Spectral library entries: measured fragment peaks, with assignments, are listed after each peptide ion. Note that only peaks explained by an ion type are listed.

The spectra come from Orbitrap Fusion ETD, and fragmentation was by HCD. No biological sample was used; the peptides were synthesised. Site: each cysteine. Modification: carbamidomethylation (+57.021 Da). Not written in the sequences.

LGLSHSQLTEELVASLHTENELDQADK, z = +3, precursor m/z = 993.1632
110.071	63	imm(H)
129.102	33	y1-18
147.112	35	y1
262.140	49	y2
333.176	32	y3
461.234	39	y4
490.278	14	b5-18
508.287	32	b5
576.259	14	y5
595.320	14	b6
598.299	64	b11^2
646.337	16	b12-17^2
650.293	43	y11^2
654.841	35	b12^2
723.381	15	b7
785.878	15	y14^2
836.458	31	b8
987.488	100	precursor-17^3
1061.477	30	y9
1062.466	13	y9 isotope
1066.545	31	b10
1162.515	52	y10
1195.593	42	b11
1299.586	47	y11
Chance of being right: 0.99

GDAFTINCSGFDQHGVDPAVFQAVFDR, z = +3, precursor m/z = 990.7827
120.081	28	imm(F)
175.118	23	y1
244.092	37	b3
437.214	14	y3
474.198	14	b5-18
492.208	12	b5
587.285	12	b6-18
607.317	13	y5
735.386	11	y6
779.398	11	y14^2
882.439	31	y7
981.510	13	y8
1002.975	10	y18^2
1046.490	26	y19^2
1126.512	15	y20^2
1149.602	100	y10
1175.032	9	y21-17^2
1183.536	48	y21^2
1231.578	6	y22-17^2
1240.069	24	y22^2
1264.627	24	y11
1290.605	24	y23^2
1420.718	27	y13
1557.786	6	y14
Chance of being right: 0.90

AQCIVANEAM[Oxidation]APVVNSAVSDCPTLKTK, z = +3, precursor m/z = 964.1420
200.103	15	b2
360.133	30	b3
373.189	8	internal CIV
473.216	16	b4
572.285	13	b5
643.321	9	b6
847.471	8	y7
858.454	12	y16^2
858.952	16	y16^2 isotope
886.410	5	b8
893.970	11	y17^2
894.473	13	y17^2 isotope
967.489	12	y18^2
1003.009	25	y19^2
1003.507	38	y19^2 isotope
1049.535	5	y9
1067.532	12	y20^2
1068.028	18	y20^2 isotope
1124.561	31	y21^2
1125.051	57	y21^2 isotope
1148.583	5	y10
1151.580	6	y22-17^2
1152.067	6	y22-17^2 isotope
1160.082	50	y22^2
1160.568	100	y22^2 isotope
1209.613	39	y23^2
1210.103	84	y23^2 isotope
1266.148	7	y24^2
1346.168	10	y25^2
1346.661	30	y25^2 isotope
Chance of being right: 0.99